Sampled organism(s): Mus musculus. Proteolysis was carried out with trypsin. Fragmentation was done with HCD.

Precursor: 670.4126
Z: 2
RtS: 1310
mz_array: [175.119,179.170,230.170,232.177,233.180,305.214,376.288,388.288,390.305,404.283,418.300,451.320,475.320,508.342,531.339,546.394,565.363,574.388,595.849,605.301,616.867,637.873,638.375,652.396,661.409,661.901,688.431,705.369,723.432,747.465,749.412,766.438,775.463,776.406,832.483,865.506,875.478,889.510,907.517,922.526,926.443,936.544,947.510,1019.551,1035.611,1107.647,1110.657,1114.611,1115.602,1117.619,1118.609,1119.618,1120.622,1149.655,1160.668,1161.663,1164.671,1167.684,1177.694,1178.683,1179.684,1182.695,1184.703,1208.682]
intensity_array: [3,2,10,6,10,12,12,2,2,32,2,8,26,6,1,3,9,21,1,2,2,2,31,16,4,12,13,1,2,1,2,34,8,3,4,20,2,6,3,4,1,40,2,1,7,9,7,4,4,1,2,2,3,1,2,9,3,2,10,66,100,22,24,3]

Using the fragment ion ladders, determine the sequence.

The neutral mass calculated from the precursor m/z 670.4126 and charge 2+ is 1338.811 Da.

y-ion ladder, read starting at the C-terminus, from H2O plus a proton (19.018):
y1 451.320: +432.302 = K(+304.21)
y2 508.342: +57.022 = G
y3 565.363: +57.021 = G
y4 652.396: +87.033 = S
y5 766.438: +114.042 = N
y6 865.506: +99.068 = V
y7 936.544: +71.038 = A
Gap between the last y ion and the whole peptide (MH+): 403.27 = V with the terminal +304.21

b ladder, read from the N-terminal end, beginning with a proton (1.007):
b1 404.283: +403.276 = V with the terminal +304.21
b2 475.320: +71.037 = A
b3 574.388: +99.068 = V
b4 688.431: +114.043 = N
b5 775.463: +87.032 = S
b6 832.483: +57.020 = G
b7 889.510: +57.027 = G
Gap between the last b ion and the whole peptide (MH+, less water): 432.30 = K(+304.21)

The match is (tmtpro)-VAVNSGGK(tmtpro) (calculated mass 1338.812 Da).

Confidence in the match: 99%
Fragment annotation: 936.544 = y7 | 766.438 = y5 | 404.283 = b1 | 475.320 = b2 | 574.388 = b3 | 865.506 = y6 | 652.396 = y4 | 688.431 = b4 | 305.214 = intact tag | 661.901 = precursor-NH3++ | 376.288 = a1 | 565.363 = y3 | 451.320 = y1 | 775.463 = b5 | 508.342 = y2 | 889.510 = b7 | 832.483 = b6 | 661.409 = precursor-H2O++ | 546.394 = a3 | 749.412 = y5-NH3 | 747.465 = a5